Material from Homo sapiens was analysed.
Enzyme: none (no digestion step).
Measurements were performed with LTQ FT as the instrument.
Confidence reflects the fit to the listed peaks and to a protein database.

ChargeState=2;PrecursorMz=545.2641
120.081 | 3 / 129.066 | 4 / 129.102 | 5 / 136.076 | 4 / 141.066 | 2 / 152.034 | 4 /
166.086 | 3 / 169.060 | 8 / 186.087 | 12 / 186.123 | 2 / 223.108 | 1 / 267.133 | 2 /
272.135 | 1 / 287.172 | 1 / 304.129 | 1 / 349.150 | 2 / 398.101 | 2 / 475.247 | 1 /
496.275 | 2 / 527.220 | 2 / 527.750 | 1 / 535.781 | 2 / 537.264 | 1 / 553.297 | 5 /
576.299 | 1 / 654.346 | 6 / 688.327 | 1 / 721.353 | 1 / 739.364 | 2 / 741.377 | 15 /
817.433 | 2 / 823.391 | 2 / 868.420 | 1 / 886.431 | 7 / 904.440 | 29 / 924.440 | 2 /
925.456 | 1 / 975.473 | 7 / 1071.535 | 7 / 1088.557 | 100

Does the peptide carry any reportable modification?
Nope.

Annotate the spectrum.
y1 +F: 166.086
y2 +T: 267.133
y4 +KT: 496.275
y5 +G: 553.297
y6 +T: 654.346
y7 +S: 741.377
y8 +Y: 904.440
b2 +GQ: 186.087
b3 +Y: 349.150
b8: 823.391
b9 +T: 924.440
y8-H2O: 886.431
b2-NH3: 169.060
TGK internal: 287.172
imm(F): 120.081
imm(Y): 136.076

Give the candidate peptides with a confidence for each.
GQYSTGKTTF
ID confidence: 0.99
Next best: nothing close